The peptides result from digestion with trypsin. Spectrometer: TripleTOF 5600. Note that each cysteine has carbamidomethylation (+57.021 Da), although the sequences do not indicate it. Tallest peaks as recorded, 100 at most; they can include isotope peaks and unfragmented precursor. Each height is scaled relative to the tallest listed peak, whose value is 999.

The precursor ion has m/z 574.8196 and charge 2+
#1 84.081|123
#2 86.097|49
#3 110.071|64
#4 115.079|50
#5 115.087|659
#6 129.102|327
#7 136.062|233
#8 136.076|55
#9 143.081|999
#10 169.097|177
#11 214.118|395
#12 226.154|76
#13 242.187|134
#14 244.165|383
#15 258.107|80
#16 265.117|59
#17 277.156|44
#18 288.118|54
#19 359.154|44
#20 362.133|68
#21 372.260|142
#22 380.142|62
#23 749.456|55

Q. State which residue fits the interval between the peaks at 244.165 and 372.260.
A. Here the gap is 128.095, a match for lysine (K) with its residue mass of 128.095.

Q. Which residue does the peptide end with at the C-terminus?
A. It is lysine (K).

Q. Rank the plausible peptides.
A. AAAADTYLKPK
Certainty: high

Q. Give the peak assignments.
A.
84.081 → Imm-K-17
86.097 → Imm-L/I
115.087 → a2
129.102 → y1-18
136.076 → Imm-Y
143.081 → b2
214.118 → b3
226.154 → y2-18
242.187 → LK internal
244.165 → y2
258.107 → AAD internal
265.117 → TY internal
277.156 → YL internal
288.118 → ADT internal
359.154 → AADT internal
362.133 → DTY-18 internal
372.260 → y3
380.142 → DTY internal
749.456 → y6